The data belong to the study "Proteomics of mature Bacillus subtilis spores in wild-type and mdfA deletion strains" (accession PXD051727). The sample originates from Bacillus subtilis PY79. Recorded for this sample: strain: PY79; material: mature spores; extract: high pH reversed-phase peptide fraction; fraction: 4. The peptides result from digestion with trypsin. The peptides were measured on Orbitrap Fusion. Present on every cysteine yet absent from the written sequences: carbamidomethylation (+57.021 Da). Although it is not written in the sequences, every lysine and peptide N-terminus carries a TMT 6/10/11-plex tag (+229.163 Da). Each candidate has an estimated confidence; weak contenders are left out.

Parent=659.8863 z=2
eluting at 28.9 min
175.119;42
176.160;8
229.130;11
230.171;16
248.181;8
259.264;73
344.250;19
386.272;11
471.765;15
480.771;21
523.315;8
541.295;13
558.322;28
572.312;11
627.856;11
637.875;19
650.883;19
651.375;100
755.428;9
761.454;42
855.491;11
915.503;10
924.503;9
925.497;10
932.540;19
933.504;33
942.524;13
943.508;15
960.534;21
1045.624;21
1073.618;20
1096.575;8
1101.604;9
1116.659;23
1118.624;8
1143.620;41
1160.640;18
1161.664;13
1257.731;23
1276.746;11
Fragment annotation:
175.119  y1+ +R
761.454  y7+
933.504  y9+ +GD
386.272  b1+ +R
558.322  b3+ +GD
960.534  b7+
480.771  b7++
1073.618  b8+ +I
229.130  y2-NH3+
541.295  b3-NH3+
755.428  b5-NH3+
855.491  b6-H2O+
942.524  b7-H2O+
943.508  b7-NH3+
471.765  b7-H2O++
932.540  a7+
1045.624  a8+
650.883  prec-H2O++
651.375  prec-NH3++
230.171  cleaved tag
Best match: RGDTLTSIAR
How sure: 0.99
PTMs: only the fixed ones
Precursor mass error: +1.0 ppm
Intensity explained: 59%
Backbone bonds with an ion: 5 of 9
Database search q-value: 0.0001
Order not fixed by the main ion series: G2-D3, T4-S7